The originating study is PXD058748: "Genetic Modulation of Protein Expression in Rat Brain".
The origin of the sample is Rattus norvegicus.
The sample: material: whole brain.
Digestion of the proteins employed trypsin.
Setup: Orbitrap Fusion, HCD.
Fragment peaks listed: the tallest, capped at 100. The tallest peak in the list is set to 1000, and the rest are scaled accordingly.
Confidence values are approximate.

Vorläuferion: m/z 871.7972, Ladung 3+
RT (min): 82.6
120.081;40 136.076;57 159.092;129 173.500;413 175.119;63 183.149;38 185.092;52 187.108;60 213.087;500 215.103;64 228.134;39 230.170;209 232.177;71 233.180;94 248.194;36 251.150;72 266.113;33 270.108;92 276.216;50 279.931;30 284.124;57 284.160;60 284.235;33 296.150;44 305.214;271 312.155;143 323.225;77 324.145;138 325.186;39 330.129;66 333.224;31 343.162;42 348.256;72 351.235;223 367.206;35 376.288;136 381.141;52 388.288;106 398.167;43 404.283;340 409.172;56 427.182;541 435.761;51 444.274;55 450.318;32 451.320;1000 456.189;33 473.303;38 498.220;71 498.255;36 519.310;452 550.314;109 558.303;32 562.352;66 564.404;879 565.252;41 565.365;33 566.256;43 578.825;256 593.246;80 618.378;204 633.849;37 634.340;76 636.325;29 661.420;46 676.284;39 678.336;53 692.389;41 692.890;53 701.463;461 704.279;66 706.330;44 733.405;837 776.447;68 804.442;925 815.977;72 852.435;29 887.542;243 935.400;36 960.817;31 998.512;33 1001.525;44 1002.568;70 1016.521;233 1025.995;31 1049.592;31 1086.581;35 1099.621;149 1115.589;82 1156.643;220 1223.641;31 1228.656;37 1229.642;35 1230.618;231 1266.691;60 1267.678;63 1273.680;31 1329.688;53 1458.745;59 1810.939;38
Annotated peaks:
159.092 immonium W
185.092 int PD-CO
187.108 int DV-CO
213.087 int PD
215.103 int DV
228.134 int VQ
251.150 int HL
270.108 int GPD
284.124 int DAP
296.150 int WH-CO
305.214 cleaved tag
312.155 int PDV
324.145 int WH
330.129 int DVD
343.162 int DVQ
351.235 y3^2
376.288 a1
398.167 int QGPD
404.283 b1
427.182 int PDVD
435.761 y4-NH3^2
444.274 y4^2
451.320 y1
456.189 int GPDW
519.310 b2
550.314 y6^2
564.404 y2
578.825 y7^2
618.378 b3
633.849 y8-H2O^2
634.340 y8-NH3^2
692.389 y9^2
692.890 y9^2+i
701.463 y3
733.405 b4
776.447 a5
804.442 b5
887.542 y4
998.512 y15^2
1002.568 y5
1016.521 b7
1099.621 y6
1115.589 b8
1156.643 y7
1230.618 b9
1266.691 y8-H2O
1267.678 y8-NH3
1329.688 b10
Leading candidate: [+304.2071]-VDVDAPDVDVQGPDWHLK[+304.2071] - very strong, 99%
Chemical formula: C105[13C]14H183N25[15N]4O36
Calculated monoisotopic mass: 2612.3732 Da
Mass error: -1.3 ppm
Explained intensity: 77%
Bond coverage: 16 of 17
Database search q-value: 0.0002
Source protein: AHNAK nucleoprotein (Ahnak, A0ABK0LFP9)
Species: Rattus norvegicus